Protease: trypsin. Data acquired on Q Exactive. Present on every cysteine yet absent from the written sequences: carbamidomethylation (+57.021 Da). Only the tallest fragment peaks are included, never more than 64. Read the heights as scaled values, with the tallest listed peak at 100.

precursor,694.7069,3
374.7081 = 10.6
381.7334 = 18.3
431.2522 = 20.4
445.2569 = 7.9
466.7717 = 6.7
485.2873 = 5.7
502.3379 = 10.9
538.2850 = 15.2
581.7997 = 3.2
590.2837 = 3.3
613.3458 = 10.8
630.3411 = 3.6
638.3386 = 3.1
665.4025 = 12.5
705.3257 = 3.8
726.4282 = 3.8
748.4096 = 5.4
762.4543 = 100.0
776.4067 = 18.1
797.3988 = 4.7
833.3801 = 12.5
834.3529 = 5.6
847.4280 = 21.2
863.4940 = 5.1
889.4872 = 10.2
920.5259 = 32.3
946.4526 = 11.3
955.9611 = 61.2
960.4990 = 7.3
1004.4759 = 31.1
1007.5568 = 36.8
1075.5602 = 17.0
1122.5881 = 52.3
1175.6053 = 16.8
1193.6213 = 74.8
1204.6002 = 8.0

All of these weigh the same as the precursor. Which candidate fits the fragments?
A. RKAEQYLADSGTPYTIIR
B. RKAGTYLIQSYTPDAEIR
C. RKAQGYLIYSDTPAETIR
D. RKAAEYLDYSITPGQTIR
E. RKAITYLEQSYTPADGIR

Answer A: RKAEQYLADSGTPYTIIR.

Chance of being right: 0.99
Peak annotations:
381.7334: y6++
445.2569: b7++
485.2873: b4
502.3379: y4
538.2850: b9++
581.7997: b10++
613.3458: b5
665.4025: y5
748.4096: a6
762.4543: y6
776.4067: b6
863.4940: y7
889.4872: b7
920.5259: y8
1007.5568: y9
1075.5602: b9
1122.5881: y10
1175.6053: y11-H2O
1193.6213: y11